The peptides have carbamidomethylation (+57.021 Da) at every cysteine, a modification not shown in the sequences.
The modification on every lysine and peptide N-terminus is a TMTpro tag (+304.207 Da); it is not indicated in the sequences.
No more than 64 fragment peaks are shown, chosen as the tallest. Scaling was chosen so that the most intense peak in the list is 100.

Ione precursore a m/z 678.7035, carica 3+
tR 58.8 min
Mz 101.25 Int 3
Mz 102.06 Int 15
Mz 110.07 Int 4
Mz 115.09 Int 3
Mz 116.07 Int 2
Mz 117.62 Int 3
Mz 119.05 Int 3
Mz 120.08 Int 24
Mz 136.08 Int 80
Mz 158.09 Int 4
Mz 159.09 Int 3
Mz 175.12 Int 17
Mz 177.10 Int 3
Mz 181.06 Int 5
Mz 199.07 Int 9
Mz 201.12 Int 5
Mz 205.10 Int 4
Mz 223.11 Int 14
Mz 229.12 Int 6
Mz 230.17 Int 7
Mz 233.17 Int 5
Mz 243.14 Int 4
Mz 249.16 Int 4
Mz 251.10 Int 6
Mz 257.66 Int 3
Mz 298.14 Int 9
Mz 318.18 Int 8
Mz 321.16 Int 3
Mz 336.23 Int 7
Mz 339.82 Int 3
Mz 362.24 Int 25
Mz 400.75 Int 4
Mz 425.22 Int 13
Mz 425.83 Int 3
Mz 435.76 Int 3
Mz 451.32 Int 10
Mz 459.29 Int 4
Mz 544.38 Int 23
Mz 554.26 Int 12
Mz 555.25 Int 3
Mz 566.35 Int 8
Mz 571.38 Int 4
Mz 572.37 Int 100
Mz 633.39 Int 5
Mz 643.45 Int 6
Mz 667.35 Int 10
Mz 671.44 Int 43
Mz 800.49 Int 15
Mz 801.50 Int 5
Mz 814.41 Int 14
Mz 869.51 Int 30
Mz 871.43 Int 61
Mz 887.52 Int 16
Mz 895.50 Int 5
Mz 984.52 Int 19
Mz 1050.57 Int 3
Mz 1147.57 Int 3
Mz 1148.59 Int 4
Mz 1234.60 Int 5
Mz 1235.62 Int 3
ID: GPIVESYIGFIESYR
Match probability: 99%
Alternative assignments: none
Modifications: only the fixed ones
Formula: C89[13C]7H145N19[15N]2O27
Theoretical neutral mass: 2033.0794 Da
Mass error: +4.5 ppm
Cleavages seen: 13 of 14
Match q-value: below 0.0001
Precursor neutral mass: 2033.089 Da
Order not shown by the fragments: S13-Y14
Annotated peaks: 572.37: b3; 136.08: Y immonium; 871.43: y7; 671.44: b4; 869.51: b6-H2O; 362.24: b1; 120.08: F immonium; 544.38: a3; 984.52: y8; 175.12: y1; 887.52: b6; 800.49: b5; 102.06: E immonium; 223.11: internal-SY-CO; 814.41: y6; 425.22: y3; 554.26: y4; 667.35: y5; 318.18: internal-IGF; 229.12: internal-VE; 643.45: a4; 251.10: internal-SY; 1234.60: y10; 201.12: internal-VE-CO; 243.14: internal-IE; 459.29: b2; 158.09: y1-NH3; 205.10: internal-GF; 177.10: internal-GF-CO; 1147.57: y9; 321.16: y2-NH3

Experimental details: Organism: Mus musculus. Medial prefrontal cortex lysed in SDS buffer with protease inhibitors, reduced with DTT, alkylated with iodoacetamide, acetone precipitated, digested, TMT labelled; LC-MS/MS on Orbitrap Fusion Lumos. Sample conditions: material: medial prefrontal cortex. Cleavage enzyme: trypsin. Which instrument? Orbitrap Fusion Lumos.